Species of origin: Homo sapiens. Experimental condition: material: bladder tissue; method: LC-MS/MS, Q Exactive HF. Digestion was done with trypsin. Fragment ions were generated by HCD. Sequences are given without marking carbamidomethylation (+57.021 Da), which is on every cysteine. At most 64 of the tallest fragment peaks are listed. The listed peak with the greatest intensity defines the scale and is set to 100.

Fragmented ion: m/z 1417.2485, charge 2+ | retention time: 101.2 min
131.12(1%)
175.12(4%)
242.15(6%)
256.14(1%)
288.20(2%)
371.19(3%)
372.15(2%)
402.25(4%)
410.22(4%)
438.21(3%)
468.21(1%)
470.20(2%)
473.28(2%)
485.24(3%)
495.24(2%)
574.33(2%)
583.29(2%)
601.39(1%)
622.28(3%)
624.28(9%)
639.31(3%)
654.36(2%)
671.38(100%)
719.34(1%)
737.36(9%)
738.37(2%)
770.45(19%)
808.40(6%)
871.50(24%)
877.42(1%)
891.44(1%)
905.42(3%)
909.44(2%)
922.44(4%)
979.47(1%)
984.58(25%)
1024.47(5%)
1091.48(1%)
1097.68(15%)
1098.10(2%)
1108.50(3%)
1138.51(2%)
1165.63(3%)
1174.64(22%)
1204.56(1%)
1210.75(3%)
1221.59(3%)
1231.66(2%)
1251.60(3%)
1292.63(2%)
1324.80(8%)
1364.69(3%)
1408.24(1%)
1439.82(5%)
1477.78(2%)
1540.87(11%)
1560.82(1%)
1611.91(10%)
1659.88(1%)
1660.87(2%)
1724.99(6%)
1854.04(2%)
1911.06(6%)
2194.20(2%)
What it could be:
#1 IQENPGPWGELATDNIILTVPTANLR selected as M+1 (very likely, 90%)
Elemental formula: C126H202N34O40; Calculated monoisotopic mass: 2831.4818 Da; Explained intensity: 86%; Cleavages seen: 22 of 25; Neutral mass: 2832.482 Da (M+1 peak); Residues whose order the peaks leave open: I1-Q2, P5-G6, P7-W8
Fragment annotation:
131.12(1%) "?"
175.12(4%) "y1"
242.15(6%) "b2"
256.14(1%) "?"
288.20(2%) "y2"
371.19(3%) "b3"
372.15(2%) "int(QEN)"
402.25(4%) "y3"
410.22(4%) "?"
438.21(3%) "int(PGPW)"
468.21(1%) "b4-NH3"
470.20(2%) "int(PWGE)"
473.28(2%) "y4"
485.24(3%) "b4"
495.24(2%) "int(PGPWG)"
574.33(2%) "y5"
583.29(2%) "int(PWGEL)"
601.39(1%) "?"
622.28(3%) "b6-NH3"
624.28(9%) "int(PGPWGE)"
639.31(3%) "b6"
654.36(2%) "?"
671.38(100%) "y6"
719.34(1%) "?"
737.36(9%) "?"
738.37(2%) "?"
770.45(19%) "y7"
808.40(6%) "?"
871.50(24%) "y8"
877.42(1%) "?"
891.44(1%) "?"
905.42(3%) "b8-NH3"
909.44(2%) "?"
922.44(4%) "b8"
979.47(1%) "b9"
984.58(25%) "y9"
1024.47(5%) "?"
1091.48(1%) "b10-NH3"
1097.68(15%) "y10"
1098.10(2%) "?"
1108.50(3%) "b10"
1138.51(2%) "?"
1165.63(3%) "y22-H2O 2+"
1174.64(22%) "y22 2+"
1204.56(1%) "b11-NH3"
1210.75(3%) "y11"
1221.59(3%) "b11"
1231.66(2%) "y23 2+"
1251.60(3%) "?"
1292.63(2%) "b12"
1324.80(8%) "y12"
1364.69(3%) "?"
1408.24(1%) "precursor-NH3 2+"
1439.82(5%) "y13"
1477.78(2%) "?"
1540.87(11%) "y14"
1560.82(1%) "?"
1611.91(10%) "y15"
1659.88(1%) "?"
1660.87(2%) "?"
1724.99(6%) "y16"
1854.04(2%) "y17"
1911.06(6%) "y18"
2194.20(2%) "y20"